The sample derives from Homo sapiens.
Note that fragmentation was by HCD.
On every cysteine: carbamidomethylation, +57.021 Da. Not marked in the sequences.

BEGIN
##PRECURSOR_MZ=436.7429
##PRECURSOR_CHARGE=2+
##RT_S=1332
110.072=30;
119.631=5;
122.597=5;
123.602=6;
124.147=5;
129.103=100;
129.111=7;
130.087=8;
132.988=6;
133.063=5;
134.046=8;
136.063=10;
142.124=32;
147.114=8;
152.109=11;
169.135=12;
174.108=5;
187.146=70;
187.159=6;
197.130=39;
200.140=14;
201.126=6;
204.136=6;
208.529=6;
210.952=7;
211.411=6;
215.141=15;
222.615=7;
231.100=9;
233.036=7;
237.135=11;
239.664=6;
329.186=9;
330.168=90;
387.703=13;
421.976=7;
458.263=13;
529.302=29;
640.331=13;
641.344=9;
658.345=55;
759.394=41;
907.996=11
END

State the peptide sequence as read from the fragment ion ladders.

The precursor's neutral mass is 871.471 Da, given m/z 436.7429 and charge 2+.

Series: y; read from: C-terminus; start: water plus a proton (19.018):
y1 134.046: +115.028 = D
y3 330.168: +196.122 = a gap (could be P + V, in either order)
y4 458.263: +128.095 = K
y5 529.302: +71.039 = A
y6 658.345: +129.043 = E
y7 759.394: +101.049 = T
Difference between MH+ and the last y ion: 113.08 = L/I

What the steps support is LTEAK(196.122 Da)D; they leave the rest open. Read L as L or I.

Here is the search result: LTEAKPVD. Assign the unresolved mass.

Gap 196.122 -> PV (196.121)
Peptide mass: 871.465 Da (calculated).

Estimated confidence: 99%
Fragment ions:
y3 330.168
a2 187.146
y6 658.345
y7 759.394
b2-18 197.130
y5 529.302
b2 215.141
int AK 200.140
y6-18 640.331
y4 458.263
int EAK 329.186
int TE 231.100
y1 134.046